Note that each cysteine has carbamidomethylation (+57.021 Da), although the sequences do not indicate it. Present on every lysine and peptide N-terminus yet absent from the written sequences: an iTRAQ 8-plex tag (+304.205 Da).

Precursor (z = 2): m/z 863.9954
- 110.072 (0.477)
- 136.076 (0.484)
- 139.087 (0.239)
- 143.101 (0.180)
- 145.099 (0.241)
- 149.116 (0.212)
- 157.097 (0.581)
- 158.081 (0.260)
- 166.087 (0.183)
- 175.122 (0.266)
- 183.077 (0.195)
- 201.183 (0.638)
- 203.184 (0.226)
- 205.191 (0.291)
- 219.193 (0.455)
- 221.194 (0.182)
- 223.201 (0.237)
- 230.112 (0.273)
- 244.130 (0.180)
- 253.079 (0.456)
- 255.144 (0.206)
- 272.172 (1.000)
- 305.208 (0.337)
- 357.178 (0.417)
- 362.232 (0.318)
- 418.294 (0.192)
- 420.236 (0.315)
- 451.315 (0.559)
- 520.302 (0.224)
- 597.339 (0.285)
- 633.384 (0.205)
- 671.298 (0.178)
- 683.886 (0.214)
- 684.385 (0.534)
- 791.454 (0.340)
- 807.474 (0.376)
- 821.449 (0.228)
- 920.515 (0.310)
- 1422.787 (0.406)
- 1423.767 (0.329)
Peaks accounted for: y1+ (175.122), y2+ (272.172), y5+ (597.339), y7+ (807.474), b1+ (362.232), b3+ (520.302), b4+ (633.384), b6+ (821.449), b7+ (920.515), y2-NH3+ (255.144)
Candidate: GTGIMGVPIPVEPR, probability 99%
Modified residues: only the fixed ones
Chemical formula: C70[13C]7H131N20[15N]O21S
Precursor error: +0.5 ppm
Matched intensity: 26%
Cleavages seen: 8 of 13
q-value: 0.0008

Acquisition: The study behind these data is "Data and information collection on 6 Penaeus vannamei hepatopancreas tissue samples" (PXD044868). The biological material was derived from Penaeus vannamei. Experimental condition: material: hepatopancreas; treatment: white spot syndrome virus infection; time: 12 h post infection. Protein digestion was performed with trypsin. Spectra were acquired on Q Exactive HF.